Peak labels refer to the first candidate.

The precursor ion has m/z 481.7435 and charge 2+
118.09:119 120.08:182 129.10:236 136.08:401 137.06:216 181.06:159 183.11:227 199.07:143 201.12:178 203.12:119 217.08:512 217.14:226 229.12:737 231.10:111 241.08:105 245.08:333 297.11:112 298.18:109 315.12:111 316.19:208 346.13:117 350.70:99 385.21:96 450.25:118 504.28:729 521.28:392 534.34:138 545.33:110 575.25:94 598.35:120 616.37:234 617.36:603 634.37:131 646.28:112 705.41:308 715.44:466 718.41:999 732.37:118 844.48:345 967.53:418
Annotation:
y4: 504.28
y5 +L: 617.36
y6 +T: 718.41
b2 +DE: 245.08
b3 +T: 346.13
y6-H2O++: 350.70
a2: 217.08
Candidates: {"DETLSERL": "90%"}
Modified residues: none | Theoretical neutral mass: 961.4716 Da | Mass error: +0.8 ppm | Backbone bonds with an ion: 3 of 7 | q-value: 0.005 | Order taken from the database: D1-E2, S5-L8

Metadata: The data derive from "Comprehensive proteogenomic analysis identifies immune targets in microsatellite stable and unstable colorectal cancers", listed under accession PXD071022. Material from Homo sapiens was analysed. Sample conditions: material: primary tumor tissue (large intestine); clinical group: colorectal adenocarcinoma; extract: HLA class I peptides (W6/32 immunoprecipitation). The peptides under study were measured in the absence of a protease digestion step. Data acquired on Orbitrap Ascend.